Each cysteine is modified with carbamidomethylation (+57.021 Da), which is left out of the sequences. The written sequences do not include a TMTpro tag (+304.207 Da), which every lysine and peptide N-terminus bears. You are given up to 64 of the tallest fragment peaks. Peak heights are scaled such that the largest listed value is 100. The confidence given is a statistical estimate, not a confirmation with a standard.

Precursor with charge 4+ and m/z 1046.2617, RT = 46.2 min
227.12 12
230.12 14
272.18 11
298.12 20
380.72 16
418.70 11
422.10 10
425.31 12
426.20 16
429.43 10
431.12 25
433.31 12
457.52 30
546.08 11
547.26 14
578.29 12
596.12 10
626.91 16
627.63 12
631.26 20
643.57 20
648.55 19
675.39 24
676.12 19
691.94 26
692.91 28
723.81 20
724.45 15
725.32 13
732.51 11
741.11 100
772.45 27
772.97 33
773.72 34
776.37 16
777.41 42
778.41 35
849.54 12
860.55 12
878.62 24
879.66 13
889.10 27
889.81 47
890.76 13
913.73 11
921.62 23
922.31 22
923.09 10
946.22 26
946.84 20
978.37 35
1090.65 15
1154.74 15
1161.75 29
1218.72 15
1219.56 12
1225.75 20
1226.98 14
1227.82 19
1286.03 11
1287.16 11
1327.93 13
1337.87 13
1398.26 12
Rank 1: QNTETM(ox)EATTQQDVDTDLPEAPPPPLEPAVM(ox)ARPR
Reliability: 0.90
PTMs: oxidation on M6 and oxidation on M31; Formula: C170[13C]7H286N46[15N]2O64S2; Matched intensity: 18%; Backbone bonds with an ion: 9 of 34; Taxon: Mus musculus; Observed mass: 4181.018 Da; Order taken from the database: M6-E7, T9-E27, P28-R33, P34-R35
Fragment assignments: 272.18 -> y2; 433.31 -> b1; 457.52 -> y8^2+; 547.26 -> b2; 648.55 -> b3; 777.41 -> b4; 860.55 -> b5-18; 878.62 -> b5; 879.66 -> b5 13C; 913.73 -> y8; 1154.74 -> b7; 1225.75 -> b8

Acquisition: The sample under study is from Mus musculus. Cryopulverized cerebellum lysed by sonication, DTT/CAA, SP3 cleanup and on-bead Trypsin/LysC digestion; TMTpro labeling and high pH reverse phase fractionation; EASY-nLC 1200, 50 cm EASY-Spray column, Orbitrap Eclipse with MS2, SPS-MS3 or RTS-MS3 acquisition. Sample details: material: cerebellum; tmt mix: wild type and Fmr1 knockout. Protease: trypsin. Mass spectrometer Orbitrap Eclipse, fragmentation HCD. Low-resolution MS/MS; allow 0.5 m/z on fragment masses.